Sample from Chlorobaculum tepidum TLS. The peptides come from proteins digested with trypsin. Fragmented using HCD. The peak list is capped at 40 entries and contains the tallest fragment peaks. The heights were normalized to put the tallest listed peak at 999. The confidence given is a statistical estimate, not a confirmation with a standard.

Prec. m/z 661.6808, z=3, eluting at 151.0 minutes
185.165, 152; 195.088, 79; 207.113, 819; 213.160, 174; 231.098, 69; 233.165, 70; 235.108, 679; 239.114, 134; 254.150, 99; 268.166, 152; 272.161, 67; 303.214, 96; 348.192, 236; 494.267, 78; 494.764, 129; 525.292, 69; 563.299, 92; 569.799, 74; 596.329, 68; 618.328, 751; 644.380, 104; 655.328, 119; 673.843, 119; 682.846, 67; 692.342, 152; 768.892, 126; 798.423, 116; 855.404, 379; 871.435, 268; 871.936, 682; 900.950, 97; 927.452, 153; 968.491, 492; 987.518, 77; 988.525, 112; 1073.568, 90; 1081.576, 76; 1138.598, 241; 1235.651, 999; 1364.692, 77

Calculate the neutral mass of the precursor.
Take the m/z, subtract 1.00728, multiply what remains by 3, and you get 1982.021 Da.

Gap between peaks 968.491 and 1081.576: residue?
The step is 113.085; leucine or isoleucine (L/I) has residue mass 113.084 and matches it.

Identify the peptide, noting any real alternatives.
1. SFIVATEPGILYEMEKR [0.99]

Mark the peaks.
303.214 = y2+ +KR, 563.299 = y4+ +ME, 692.342 = y5+ +E, 855.404 = y6+ +Y, 968.491 = y7+ +L, 1081.576 = y8+ +I, 1138.598 = y9+ +G, 569.799 = y9++, 1235.651 = y10+ +P, 618.328 = y10++, 1364.692 = y11+ +E, 682.846 = y11++, 768.892 = y13++ +AT, 235.108 = b2+ +SF, 348.192 = b3+ +I, 673.843 = y11-H2O++, 207.113 = a2+, 185.165 = int(IV-CO), 213.160 = int(IV), 231.098 = int(TE), 254.150 = int(VAT-H2O), 268.166 = int(PGI), 272.161 = int(VAT)

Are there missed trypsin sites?
n = 1; after K16.